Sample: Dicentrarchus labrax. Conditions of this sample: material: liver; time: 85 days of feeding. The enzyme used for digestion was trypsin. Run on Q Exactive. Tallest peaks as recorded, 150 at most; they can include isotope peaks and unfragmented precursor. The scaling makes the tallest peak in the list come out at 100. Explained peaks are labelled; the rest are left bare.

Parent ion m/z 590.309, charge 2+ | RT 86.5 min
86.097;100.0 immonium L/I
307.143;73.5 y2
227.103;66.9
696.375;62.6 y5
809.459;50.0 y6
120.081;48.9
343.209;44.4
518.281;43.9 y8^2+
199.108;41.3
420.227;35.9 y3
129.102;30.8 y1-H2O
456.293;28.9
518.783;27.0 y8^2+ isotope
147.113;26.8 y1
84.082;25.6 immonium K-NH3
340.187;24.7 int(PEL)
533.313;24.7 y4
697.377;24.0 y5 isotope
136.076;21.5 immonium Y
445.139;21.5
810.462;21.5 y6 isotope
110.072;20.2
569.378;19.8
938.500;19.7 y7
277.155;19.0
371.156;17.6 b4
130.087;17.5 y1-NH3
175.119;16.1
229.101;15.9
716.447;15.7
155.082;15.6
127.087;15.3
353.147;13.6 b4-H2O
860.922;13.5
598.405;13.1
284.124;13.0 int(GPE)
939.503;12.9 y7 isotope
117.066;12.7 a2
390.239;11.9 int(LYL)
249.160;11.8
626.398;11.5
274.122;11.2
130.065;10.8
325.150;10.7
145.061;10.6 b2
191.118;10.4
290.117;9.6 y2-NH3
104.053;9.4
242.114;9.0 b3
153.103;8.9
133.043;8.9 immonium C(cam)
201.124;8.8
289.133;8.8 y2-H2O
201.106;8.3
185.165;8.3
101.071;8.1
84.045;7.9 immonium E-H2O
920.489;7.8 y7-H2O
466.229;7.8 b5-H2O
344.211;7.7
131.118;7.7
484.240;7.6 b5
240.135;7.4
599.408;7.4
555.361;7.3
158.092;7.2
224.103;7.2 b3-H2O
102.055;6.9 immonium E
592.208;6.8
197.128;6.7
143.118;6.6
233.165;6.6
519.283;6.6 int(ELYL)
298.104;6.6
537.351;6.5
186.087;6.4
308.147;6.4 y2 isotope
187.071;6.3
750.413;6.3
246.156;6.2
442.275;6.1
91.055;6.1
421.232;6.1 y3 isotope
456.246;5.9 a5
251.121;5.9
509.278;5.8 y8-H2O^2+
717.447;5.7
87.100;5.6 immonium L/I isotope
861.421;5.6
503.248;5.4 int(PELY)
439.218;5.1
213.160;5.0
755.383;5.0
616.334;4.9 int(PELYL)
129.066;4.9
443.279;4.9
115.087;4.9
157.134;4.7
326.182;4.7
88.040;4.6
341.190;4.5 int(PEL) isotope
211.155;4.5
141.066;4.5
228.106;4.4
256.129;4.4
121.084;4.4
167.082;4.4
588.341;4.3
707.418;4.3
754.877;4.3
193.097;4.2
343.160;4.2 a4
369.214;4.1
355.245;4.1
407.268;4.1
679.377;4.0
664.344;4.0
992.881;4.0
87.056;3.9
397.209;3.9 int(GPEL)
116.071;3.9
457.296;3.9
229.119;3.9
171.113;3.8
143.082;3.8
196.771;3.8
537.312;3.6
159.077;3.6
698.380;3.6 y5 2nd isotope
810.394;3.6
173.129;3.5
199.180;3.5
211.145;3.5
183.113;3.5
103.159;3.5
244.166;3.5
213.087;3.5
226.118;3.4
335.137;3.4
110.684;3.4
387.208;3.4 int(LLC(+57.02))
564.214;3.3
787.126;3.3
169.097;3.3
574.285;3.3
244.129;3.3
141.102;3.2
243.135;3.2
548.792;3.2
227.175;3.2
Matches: {"SGPELYLLC(+57.02)K": 0.99}
Share of listed intensity explained: 50%
Cleavages seen: 8 of 9
Protein: Sorting nexin (snx9b, A0A8C4GTW9)
Taxon: Dicentrarchus labrax
Observed mass: 1178.603 Da